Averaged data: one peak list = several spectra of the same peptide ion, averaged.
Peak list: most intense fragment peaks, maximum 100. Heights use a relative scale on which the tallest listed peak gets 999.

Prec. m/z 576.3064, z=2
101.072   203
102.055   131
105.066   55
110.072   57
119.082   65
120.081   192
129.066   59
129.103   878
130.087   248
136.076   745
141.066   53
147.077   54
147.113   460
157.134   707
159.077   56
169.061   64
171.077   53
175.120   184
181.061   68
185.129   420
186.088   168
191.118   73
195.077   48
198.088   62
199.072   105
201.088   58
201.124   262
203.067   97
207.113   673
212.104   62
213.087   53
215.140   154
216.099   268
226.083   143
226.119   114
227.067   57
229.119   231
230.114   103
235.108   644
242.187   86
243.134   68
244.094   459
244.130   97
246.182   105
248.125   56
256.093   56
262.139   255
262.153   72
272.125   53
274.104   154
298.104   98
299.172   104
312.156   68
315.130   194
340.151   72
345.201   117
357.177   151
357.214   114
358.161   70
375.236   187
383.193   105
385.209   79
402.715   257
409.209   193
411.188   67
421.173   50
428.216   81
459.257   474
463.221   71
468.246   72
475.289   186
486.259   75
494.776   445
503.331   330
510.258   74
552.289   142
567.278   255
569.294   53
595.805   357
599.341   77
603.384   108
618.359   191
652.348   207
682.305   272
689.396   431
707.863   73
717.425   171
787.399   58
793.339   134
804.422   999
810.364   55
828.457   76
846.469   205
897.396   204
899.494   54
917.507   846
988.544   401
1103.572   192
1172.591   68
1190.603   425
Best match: YAIDADKISR
ID confidence: 99%
Monoisotopic mass: 1150.5982 Da; Stretches of unproven order: none
Labelled peaks: {"136.076": "imm(Y)", "175.120": "y1", "207.113": "a2", "235.108": "b2", "262.153": "y2", "345.201": "y6^2", "357.214": "int. DKI", "375.236": "y3", "402.715": "y7^2", "459.257": "y8^2", "463.221": "b4", "486.259": "y9-NH3^2", "494.776": "y9^2", "503.331": "y4", "618.359": "y5", "689.396": "y6", "787.399": "y7-NH3", "804.422": "y7", "899.494": "y8-H2O", "917.507": "y8", "988.544": "y9"}

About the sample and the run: Sample organism: Escherichia coli. Fragmentation was carried out by HCD.